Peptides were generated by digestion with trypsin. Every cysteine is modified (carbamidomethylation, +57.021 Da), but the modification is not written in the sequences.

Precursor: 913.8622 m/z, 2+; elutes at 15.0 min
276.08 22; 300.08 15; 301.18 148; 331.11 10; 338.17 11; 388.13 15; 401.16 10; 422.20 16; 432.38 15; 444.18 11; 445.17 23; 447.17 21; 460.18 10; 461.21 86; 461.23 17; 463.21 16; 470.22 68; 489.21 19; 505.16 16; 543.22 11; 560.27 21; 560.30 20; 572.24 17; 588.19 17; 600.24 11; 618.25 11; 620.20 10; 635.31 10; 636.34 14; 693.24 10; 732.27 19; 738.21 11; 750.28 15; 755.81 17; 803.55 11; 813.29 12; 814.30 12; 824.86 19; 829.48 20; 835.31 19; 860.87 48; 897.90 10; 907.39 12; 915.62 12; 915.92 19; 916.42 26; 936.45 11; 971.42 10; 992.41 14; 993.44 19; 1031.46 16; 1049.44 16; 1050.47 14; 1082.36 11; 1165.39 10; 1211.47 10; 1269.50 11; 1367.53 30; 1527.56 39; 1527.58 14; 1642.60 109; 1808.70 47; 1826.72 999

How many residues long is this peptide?
17 amino acid residues.

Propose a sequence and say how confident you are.
ALDCTGCGSCANVCPGK, probability 0.99

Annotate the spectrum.
1826.72: p, 301.18: y3, 1642.60: y15, 461.21: y4, 1367.53: y13, 560.30: y5, 835.31: b8, 1031.46: y10-H2O, 1049.44: y10, 992.41: y9, 1527.58: y14, 813.29: y15-NH3²⁺, 444.18: y4-NH3, 600.24: b6-H2O, 1082.36: b10, 618.25: b6, 543.22: b5-H2O, 460.18: b4

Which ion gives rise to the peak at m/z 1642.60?
Ion y15 is the peak at m/z 1642.60: the last 15 residues (DCTGCGSCANVCPGK), charge 1+.

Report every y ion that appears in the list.
y3, y4, y5, y9, y10, y13, y14 and y15.